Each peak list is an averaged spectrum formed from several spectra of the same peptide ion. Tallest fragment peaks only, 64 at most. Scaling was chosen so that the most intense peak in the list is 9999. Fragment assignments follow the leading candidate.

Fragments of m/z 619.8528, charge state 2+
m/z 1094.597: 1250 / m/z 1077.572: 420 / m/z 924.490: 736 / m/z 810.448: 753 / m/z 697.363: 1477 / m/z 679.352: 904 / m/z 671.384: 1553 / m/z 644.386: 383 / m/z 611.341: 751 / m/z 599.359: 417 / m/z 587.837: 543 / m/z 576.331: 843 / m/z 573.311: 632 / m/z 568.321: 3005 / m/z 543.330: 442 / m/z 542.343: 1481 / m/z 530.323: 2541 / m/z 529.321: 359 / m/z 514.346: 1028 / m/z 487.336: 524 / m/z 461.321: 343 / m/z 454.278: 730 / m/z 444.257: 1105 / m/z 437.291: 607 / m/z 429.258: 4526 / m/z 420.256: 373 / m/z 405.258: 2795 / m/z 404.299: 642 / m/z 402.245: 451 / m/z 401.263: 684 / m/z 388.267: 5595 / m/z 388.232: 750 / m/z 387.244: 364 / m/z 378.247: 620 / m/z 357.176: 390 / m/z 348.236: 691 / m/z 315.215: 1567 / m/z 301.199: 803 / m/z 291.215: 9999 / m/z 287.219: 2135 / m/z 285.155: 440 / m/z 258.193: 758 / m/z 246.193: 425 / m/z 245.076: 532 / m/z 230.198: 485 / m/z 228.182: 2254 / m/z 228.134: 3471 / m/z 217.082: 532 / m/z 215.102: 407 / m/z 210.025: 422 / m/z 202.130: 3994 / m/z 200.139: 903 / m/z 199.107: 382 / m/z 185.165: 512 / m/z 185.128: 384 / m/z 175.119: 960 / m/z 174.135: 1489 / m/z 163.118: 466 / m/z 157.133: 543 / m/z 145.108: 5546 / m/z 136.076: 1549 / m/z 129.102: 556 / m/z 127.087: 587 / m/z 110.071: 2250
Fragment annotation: 291.215 = y1 +K(itraq4), 405.258 = y2 +N, 568.321 = y3 +Y, 697.363 = y4 +E, 810.448 = y5 +L, 924.490 = y6 +N, 202.130 = b1 +(itraq4)-G, 315.215 = b2 +I, 429.258 = b3 +N, 542.343 = b4 +L, 671.384 = b5 +E, 387.244 = y2-H2O, 388.232 = y2-NH3, 679.352 = y4-H2O, 174.135 = a1, 287.219 = a2, 401.263 = a3, 514.346 = a4, 611.341 = prec-NH3++, 200.139 = int IN-CO, 228.134 = int IN, 357.176 = int NLE, 136.076 = immonium Y, 145.108 = tag ion
Suggested sequence: (itraq4)-GINLEYNK(itraq4)
Conf.: high
Elemental formula: C50[13C]6H91N13[15N]2O16
Explained intensity: 61%
Bond coverage: 7 of 7
Residues the ladder does not order: none

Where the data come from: The biological source of the sample is Plasmodium falciparum. Tandem mass spectra were obtained by HCD.